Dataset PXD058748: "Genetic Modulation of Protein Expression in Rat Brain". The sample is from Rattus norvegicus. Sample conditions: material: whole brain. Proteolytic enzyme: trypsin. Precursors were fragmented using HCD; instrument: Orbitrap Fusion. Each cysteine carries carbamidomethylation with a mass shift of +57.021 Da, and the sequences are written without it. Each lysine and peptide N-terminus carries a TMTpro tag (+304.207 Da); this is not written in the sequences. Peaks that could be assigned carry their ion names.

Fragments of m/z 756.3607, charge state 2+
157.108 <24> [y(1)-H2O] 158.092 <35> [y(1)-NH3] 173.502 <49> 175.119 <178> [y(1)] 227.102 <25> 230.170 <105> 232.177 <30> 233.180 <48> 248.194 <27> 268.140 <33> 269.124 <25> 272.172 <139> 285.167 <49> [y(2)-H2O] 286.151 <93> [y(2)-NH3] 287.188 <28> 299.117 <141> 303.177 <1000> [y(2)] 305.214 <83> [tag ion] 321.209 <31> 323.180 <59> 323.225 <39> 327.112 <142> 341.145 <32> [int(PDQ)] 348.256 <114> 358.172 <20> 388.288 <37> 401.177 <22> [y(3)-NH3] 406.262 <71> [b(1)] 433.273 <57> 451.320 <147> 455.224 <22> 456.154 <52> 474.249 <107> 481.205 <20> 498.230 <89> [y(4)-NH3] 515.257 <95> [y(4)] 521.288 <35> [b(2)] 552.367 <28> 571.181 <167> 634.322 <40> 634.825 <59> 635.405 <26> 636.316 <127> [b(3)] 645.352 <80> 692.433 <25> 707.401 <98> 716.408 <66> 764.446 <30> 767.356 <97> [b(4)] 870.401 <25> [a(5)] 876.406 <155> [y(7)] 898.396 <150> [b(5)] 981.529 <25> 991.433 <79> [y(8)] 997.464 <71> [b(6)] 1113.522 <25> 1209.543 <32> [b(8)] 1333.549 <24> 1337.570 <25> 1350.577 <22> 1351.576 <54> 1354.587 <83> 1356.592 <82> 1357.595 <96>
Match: TDDMMVPDQR
Est. probability: 99%
Other possibilities: -
Modifications: only the fixed ones
Chemical formula: C55[13C]7H103N15[15N]2O22S2
Theoretical neutral mass: 1510.7081 Da
Error: -0.8 ppm
Explained intensity: 50%
Measured neutral mass: 1510.707 Da